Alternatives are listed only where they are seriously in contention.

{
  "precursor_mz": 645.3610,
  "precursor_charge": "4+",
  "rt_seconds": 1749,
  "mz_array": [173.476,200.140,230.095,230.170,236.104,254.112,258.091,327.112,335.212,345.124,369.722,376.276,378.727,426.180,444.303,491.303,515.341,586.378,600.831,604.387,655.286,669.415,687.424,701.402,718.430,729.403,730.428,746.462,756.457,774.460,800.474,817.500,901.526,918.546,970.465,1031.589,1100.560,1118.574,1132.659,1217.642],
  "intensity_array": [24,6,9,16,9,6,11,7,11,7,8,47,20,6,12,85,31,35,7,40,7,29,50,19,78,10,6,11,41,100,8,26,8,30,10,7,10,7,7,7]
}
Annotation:
376.276 → y1
491.303 → y2
604.387 → y3
718.430 → y4
817.500 → y5
918.546 → y6
444.303 → b2
515.341 → b3
586.378 → b4
687.424 → b5
774.460 → b6
1118.574 → b9
1217.642 → b10
701.402 → y4-NH3
800.474 → y5-NH3
901.526 → y6-NH3
669.415 → b5-H2O
1100.560 → b9-H2O
746.462 → a6
230.095 → int. PC[Carbamidomethyl]-CO
258.091 → int. PC[Carbamidomethyl]
327.112 → int. SPC[Carbamidomethyl]-H2O
345.124 → int. SPC[Carbamidomethyl]
230.170 → intact tag
Possible peptides: {"[TMT6plex]-TLAATSPC[Carbamidomethyl]SVAGTTLTVNLDK[TMT6plex]": 0.99}
Chemical formula: C105[13C]8H194N26[15N]2O37S
Theoretical neutral mass: 2577.4089 Da
Explained intensity: 79%
Bonds covered: 13 of 20

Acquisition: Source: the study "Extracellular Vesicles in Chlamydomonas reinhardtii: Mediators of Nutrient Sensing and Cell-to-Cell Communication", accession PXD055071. The biological source of the sample is Chlamydomonas reinhardtii. Enzymatic digestion was performed using trypsin. Note that the data were acquired on Orbitrap Fusion with HCD fragmentation.